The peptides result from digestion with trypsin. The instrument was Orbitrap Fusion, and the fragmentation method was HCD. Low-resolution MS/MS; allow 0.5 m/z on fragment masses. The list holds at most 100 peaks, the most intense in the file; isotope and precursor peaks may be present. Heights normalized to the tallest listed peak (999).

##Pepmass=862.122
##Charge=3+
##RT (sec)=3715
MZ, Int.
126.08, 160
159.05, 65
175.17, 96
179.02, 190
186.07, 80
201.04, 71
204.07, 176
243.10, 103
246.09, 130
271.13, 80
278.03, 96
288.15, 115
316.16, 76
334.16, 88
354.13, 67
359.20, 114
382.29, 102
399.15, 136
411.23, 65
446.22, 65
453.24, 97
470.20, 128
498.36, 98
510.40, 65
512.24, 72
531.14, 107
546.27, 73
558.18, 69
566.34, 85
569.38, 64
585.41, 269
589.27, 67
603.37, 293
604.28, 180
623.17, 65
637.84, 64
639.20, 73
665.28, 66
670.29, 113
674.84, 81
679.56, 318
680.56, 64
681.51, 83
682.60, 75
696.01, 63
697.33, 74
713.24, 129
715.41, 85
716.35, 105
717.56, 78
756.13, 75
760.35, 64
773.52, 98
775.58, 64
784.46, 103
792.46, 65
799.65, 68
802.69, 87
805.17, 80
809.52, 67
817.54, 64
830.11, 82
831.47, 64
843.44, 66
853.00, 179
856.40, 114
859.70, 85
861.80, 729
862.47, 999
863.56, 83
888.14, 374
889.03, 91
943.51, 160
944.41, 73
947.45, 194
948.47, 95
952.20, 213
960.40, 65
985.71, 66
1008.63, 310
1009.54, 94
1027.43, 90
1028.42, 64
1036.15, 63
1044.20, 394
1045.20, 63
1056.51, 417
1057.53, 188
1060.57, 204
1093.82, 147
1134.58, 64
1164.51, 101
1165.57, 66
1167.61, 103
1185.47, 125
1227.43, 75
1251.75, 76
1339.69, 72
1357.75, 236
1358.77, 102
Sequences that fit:
* [Carbamidomethyl]-VGGQVALQGNMDPTVLYAKPEAIR, probability 35%
Peak assignments: y1 +R 175.17, y2 +I 288.15, y3 +A 359.20, y5 +PE 585.41, y7 +AK 784.46, y8 +Y 947.45, y9 +L 1060.57, y12 +PTV 1357.75, y12^2 679.56, y14^2 +MD 802.69, y15^2 +N 859.70, y16^2 +G 888.14, y17^2 +Q 952.20, y18^2 +L 1008.63, y19^2 +A 1044.20, y20^2 +V 1093.82, b3 +[Carbamidomethyl]-VGG 271.13, b4 +Q 399.15, b5 +V 498.36, b6 +A 569.38, b7-NH3 665.28, a2 186.07, a3 243.10, y4-H2O or a5 470.20, b14^2 or y6 713.24, precursor-H2O^3 856.40, y8 M+1 948.47, y12 M+1 1358.77